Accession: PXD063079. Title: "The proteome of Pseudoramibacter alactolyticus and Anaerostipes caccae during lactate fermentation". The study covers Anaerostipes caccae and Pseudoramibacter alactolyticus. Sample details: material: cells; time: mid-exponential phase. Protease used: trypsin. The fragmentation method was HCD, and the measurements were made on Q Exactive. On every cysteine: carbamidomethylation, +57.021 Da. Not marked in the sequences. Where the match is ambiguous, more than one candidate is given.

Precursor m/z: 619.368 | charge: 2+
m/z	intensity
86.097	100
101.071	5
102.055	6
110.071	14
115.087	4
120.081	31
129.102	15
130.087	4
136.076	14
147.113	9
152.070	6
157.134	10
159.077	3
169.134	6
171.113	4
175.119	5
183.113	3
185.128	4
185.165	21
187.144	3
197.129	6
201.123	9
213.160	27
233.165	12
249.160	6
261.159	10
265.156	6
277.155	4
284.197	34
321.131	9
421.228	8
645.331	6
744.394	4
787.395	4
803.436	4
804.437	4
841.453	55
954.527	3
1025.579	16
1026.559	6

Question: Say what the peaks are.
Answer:
| m/z | ion |
|---|---|
| 175.119 | y1 +R |
| 645.331 | y5 |
| 744.394 | y6 +V |
| 841.453 | y7 +P |
| 421.228 | y7++ |
| 954.527 | y8 +L |
| 1025.579 | y9 +A |
| 213.160 | b2 +LV |
| 284.197 | b3 +A |
| 185.165 | a2 |
| 157.134 | int. AL-CO |
| 169.134 | int. PV-CO |
| 171.113 | int. VA |
| 185.128 | int. AL |
| 197.129 | int. PV |
| 86.097 | imm. L/I |
| 102.055 | imm. E |

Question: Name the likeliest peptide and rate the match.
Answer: LVALPVLENNR
Confidence: 99%

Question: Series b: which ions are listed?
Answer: b2 and b3.